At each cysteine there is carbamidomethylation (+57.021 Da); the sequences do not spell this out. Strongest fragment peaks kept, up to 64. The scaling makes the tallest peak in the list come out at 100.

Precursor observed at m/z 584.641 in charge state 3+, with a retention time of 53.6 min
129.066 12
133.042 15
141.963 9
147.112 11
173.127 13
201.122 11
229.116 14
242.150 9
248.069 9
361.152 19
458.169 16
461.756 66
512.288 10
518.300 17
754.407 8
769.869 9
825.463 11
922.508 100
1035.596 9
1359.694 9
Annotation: 512.288 -> y4 | 754.407 -> y6 | 825.463 -> y7 | 922.508 -> y8 | 461.756 -> y8^2+ | 1035.596 -> y9 | 518.300 -> y9^2+ | 129.066 -> b2 | 242.150 -> b3 | 1359.694 -> b13-H2O | 173.127 -> int. SL-CO | 201.122 -> int. SL | 229.116 -> int. LD | 248.069 -> int. CS | 361.152 -> int. CSL | 133.042 -> C(cam) immonium
Candidate: GALDCSLLPAIEHLSR - fairly confident, 90%
Share of listed intensity explained: 88%; Backbone bonds with an ion: 7 of 15; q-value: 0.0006; From protein: Germinal center kinase 1 (gck-1, H2L099); Location: 579-594; Species: Caenorhabditis elegans; Neutral mass: 1750.901 Da

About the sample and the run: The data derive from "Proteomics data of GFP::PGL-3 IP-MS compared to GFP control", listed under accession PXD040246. Origin (species): Caenorhabditis elegans. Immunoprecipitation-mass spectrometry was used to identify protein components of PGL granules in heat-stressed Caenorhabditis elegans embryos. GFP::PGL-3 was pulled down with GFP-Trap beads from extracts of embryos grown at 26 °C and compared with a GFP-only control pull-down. Experimental condition: material: embryos; treatment: heat stress (26 °C); extract: GFP-Trap immunoprecipitation. Enzyme used for proteolysis: trypsin. Instrument: Orbitrap Exploris 480, HCD.